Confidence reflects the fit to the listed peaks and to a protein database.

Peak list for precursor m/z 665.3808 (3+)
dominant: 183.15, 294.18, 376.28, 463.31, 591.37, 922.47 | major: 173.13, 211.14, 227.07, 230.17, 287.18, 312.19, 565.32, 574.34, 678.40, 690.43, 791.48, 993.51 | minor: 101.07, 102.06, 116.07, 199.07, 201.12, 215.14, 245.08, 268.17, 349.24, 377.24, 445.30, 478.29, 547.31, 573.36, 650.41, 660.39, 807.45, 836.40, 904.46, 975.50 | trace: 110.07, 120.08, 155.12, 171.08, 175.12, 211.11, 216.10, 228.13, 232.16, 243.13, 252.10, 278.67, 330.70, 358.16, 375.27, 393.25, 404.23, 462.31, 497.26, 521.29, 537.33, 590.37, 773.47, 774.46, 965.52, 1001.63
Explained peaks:
- y1 +K(tmt), 376.28
- y2 +S, 463.31
- y2^2, 232.16
- y3 +Q, 591.37
- y4 +V, 690.43
- y5 +T, 791.48
- y7 +PI, 1001.63
- b1 +(tmt)-F, 377.24
- b2 +T, 478.29
- b3 +S, 565.32
- b4 +I, 678.40
- b5 +E, 807.45
- b6 +D, 922.47
- b7 +A, 993.51
- y2-H2O, 445.30
- y3-H2O, 573.36
- y3-NH3, 574.34
- y3-H2O^2, 287.18
- y5-H2O, 773.47
- y5-NH3, 774.46
- b3-H2O, 547.31
- b4-H2O, 660.39
- b6-H2O, 904.46
- b7-H2O, 975.50
- a1, 349.24
- a3, 537.33
- a4, 650.41
- a7, 965.52
- int SI-CO, 173.13
- int PI-CO, 183.15
- int SI, 201.12
- int PI, 211.14
- int IT, 215.14
- int QS, 216.10
- int ED-H2O, 227.07
- int VQ, 228.13
- int IE, 243.13
- int ED, 245.08
- int PIT-H2O, 294.18
- int PIT, 312.19
- int IED, 358.16
- immonium Q, 101.07
- immonium E, 102.06
- immonium F, 120.08
- intact tag, 230.17
Likeliest peptide: (tmt)-FTSIEDAPITVQSK(tmt)
Chance of being right: 0.99
Theoretical neutral mass: 1993.1138 Da | Error: +3.4 ppm | Explained intensity: 93% | Bond coverage: 12 of 13 | Organism: Mus musculus | Observed mass: 1993.121 Da | Order taken from the database: P8-I9

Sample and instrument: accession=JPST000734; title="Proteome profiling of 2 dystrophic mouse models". The specimen is from Mus musculus. Enzyme: trypsin. Note that the data were acquired on Q Exactive with HCD fragmentation.